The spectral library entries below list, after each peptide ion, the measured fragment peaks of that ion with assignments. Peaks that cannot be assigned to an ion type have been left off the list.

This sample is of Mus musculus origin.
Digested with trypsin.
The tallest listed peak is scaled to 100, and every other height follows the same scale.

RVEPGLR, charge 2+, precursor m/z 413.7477
<pre>
112.087 ... 6 immonium R-NH3
158.092 ... 7 y1-NH3+
175.119 ... 21 y1+
284.124 ... 7 int EPG
288.203 ... 100 y2+
522.267 ... 6 b5-NH3+
539.293 ... 75 b5+
571.318 ... 8 y5+
</pre>
Certainty: 90%